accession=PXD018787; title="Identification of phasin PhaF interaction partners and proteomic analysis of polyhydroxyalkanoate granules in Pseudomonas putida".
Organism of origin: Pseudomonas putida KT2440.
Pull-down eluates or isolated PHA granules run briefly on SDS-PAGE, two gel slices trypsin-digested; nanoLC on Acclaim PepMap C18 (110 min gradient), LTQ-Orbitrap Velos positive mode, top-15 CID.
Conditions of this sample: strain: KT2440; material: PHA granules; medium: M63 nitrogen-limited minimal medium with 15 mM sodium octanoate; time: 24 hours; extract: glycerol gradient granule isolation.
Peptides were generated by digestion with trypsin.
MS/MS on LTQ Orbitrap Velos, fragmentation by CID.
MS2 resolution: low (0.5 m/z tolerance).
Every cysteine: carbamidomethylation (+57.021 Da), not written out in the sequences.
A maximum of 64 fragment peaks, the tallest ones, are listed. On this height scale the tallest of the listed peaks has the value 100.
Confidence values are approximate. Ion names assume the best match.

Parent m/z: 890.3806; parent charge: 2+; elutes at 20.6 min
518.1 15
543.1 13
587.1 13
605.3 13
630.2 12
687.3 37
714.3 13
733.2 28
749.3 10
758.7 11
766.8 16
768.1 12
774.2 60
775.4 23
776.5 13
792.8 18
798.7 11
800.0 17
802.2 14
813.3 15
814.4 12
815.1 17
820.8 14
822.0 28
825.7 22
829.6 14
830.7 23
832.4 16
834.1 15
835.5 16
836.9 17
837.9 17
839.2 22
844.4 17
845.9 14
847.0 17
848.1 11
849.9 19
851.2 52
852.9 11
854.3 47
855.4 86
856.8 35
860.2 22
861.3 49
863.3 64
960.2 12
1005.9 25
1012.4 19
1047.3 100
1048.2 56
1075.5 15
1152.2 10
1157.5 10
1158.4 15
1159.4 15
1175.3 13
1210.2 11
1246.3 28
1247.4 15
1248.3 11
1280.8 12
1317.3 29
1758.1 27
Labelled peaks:
y(10): 1047.3
y(7): 774.2
y(10) isotope: 1048.2
y(6): 687.3
y(13): 1317.3
y(12): 1246.3
b(7): 733.2
y(7) isotope: 775.4
y(16)^2+: 847.0
y(15)^2+: 766.8
y(12) isotope: 1247.4
y(11)-NH3: 1158.4
b(8)-H2O: 802.2
y(11): 1175.3
b(6)-H2O: 587.1
b(6): 605.3
y(5): 630.2
y(9): 960.2
y(11)-H2O: 1157.5
Rank 1: SCSQAAQSADSGQQQAR
ID confidence: 99%
Chemical formula: C66H110N26O30S
Monoisotopic mass: 1778.7602 Da
Error: -7.6 ppm
Matched intensity: 35%
Cleavages seen: 10 of 16
Protein match: Methyl-accepting chemotaxis transducer (PP_0584, Q88QB0)
Species: Pseudomonas putida
Neutral mass: 1778.747 Da
Residues whose order the peaks leave open: S3-Q4, A9-D10, Q13-R17